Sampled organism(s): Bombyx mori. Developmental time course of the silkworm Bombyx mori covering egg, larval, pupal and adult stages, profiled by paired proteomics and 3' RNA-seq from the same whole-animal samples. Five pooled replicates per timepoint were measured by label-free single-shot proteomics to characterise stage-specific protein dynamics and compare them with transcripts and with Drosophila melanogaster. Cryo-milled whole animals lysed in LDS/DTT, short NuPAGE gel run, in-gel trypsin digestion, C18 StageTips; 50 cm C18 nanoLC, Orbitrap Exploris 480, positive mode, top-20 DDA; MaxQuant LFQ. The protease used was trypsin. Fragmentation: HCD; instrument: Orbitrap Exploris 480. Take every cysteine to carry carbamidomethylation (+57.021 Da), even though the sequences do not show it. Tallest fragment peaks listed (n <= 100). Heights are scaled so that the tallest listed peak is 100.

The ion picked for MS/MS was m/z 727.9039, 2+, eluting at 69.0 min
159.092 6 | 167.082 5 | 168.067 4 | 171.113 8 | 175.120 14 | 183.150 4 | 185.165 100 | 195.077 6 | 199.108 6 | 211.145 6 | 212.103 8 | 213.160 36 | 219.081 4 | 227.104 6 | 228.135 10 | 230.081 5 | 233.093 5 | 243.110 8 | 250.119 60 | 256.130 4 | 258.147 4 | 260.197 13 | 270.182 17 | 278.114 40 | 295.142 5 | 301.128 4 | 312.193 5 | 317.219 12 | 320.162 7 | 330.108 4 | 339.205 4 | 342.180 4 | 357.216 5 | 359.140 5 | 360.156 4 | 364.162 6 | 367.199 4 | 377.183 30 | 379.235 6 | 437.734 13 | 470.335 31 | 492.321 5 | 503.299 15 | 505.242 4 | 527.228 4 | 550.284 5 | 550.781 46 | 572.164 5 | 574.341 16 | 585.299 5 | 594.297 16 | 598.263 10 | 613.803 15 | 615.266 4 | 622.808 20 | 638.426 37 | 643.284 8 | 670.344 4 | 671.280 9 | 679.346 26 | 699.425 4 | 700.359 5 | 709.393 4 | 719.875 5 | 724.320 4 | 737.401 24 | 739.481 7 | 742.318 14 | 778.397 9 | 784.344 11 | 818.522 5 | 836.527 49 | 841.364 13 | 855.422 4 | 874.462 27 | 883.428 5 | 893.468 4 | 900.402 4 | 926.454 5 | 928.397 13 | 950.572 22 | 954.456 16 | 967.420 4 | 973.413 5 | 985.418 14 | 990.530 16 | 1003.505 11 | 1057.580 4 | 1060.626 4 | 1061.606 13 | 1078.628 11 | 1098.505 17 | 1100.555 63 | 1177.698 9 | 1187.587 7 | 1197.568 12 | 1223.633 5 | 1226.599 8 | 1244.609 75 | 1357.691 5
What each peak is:
260.197,y(2)
470.335,y(4)
638.426,y(6)
739.481,y(7)
836.527,y(8)
950.572,y(9)
1078.628,y(10)
1177.698,y(11)
278.114,b(2)
377.183,b(3)
505.242,b(4)
818.522,y(8)-H2O
1060.626,y(10)-H2O
1061.606,y(10)-NH3
360.156,b(3)-NH3
250.119,a(2)
342.180,int(VQN)
367.199,int(PTPA)
379.235,int(PAPI)
492.321,int(PAPII)
First choice: NYVQNPTPAPIIK
Probability: 0.99
Modified residues: none
Elemental formula: C67H107N17O19
Error: +0.2 ppm
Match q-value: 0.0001
Source protein: Ribosomal protein L1 (A0A8R2AGZ1)
Location: 45-57
Species: Bombyx mori
Precursor neutral mass: 1453.793 Da
Further peaks fit a co-eluting peptide: VIGSPEHYAWGIK (2+), giving b(2) 213.160, b(3) 270.182, y(3) 317.219, b(4) 357.216, y(4) 503.299, y(5) 574.341, y(6) 737.401, y(7) 874.462, b(8) 883.428, y(8) 1003.505, y(9) 1100.555, y(10) 1187.587, b(11) 1197.568, y(11) 1244.609, y(12) 1357.691